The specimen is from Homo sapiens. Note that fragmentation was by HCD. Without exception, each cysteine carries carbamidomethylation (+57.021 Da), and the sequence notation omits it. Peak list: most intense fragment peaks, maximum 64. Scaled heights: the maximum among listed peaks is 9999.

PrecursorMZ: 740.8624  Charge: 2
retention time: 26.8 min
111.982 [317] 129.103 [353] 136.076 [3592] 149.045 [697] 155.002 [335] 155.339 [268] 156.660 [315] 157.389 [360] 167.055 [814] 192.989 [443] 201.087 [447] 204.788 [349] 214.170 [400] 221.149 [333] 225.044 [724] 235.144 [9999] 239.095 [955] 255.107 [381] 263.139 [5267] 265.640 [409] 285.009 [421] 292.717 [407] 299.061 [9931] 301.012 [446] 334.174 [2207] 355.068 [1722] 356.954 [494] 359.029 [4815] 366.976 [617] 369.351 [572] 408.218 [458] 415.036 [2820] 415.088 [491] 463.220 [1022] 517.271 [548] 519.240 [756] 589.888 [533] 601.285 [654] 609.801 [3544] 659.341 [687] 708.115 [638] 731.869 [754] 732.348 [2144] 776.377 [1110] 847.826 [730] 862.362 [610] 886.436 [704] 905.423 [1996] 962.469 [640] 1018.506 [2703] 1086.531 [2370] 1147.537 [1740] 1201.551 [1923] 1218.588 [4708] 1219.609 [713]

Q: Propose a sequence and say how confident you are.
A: YVAEIEKEKEEN, confident, 99%

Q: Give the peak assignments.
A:
| m/z | ion |
|---|---|
| 235.144 | a2 |
| 263.139 | b2 |
| 1218.588 | y10 |
| 136.076 | imm. Y |
| 609.801 | y10^2 |
| 1018.506 | y8 |
| 334.174 | b3 |
| 732.348 | parent-17^2 |
| 905.423 | y7 |
| 1201.551 | y10-17 |
| 1147.537 | y9 |
| 776.377 | y6 |
| 463.220 | b4 |
| 519.240 | y4 |
| 731.869 | parent-18^2 |
| 1219.609 | b10 |
| 659.341 | y11^2 |
| 601.285 | y10-17^2 |
| 962.469 | b8 |
| 408.218 | b7-18^2 |
| 201.087 | internal-AE |

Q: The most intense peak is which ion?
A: The m/z 235.144 peak is a2, meaning the first 2 residues (YV), charge 1+, minus CO.

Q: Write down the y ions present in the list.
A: y4, y6, y7, y8, y9, y10 and y11.

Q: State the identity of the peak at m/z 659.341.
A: m/z 659.341 is y11^2: the last 11 residues (VAEIEKEKEEN), charge 2+.